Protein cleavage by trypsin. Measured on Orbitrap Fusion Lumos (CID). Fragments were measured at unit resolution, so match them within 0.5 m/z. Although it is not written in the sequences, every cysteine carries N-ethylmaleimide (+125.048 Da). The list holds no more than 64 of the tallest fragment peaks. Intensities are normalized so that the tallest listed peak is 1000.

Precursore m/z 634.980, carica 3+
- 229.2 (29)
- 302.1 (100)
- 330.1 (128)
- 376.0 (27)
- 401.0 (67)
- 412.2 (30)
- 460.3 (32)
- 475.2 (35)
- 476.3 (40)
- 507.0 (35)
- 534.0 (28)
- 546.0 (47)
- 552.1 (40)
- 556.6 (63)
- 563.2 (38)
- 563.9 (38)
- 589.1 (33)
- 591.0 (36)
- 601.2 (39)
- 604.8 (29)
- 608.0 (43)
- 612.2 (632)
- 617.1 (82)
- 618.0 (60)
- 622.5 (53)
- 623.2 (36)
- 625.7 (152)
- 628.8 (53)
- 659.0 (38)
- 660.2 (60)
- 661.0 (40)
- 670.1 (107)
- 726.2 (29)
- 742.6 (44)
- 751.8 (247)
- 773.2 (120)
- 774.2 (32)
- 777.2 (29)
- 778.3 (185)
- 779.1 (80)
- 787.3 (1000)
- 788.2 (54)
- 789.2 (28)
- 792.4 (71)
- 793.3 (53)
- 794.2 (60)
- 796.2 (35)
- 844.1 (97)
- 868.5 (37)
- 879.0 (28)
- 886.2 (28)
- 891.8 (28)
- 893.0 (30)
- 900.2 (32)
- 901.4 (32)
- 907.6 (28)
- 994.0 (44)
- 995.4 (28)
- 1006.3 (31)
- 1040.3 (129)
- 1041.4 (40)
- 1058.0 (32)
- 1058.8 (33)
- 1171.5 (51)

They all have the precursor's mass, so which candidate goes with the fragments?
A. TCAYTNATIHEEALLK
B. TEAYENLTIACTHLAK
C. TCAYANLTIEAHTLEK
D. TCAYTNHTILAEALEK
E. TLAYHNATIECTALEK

Option: D; peptide: TCAYTNHTILAEALEK.

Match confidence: almost certain
Peaks accounted for: {"b2": 330.1, "b3": 401.0, "y4": 460.3, "b4-H2O": 546.0, "y6": 660.2, "y12²⁺": 670.1, "y13²⁺": 751.8, "y7": 773.2, "y7 M+1": 774.2, "y14-H2O²⁺": 778.3, "y14²⁺": 787.3}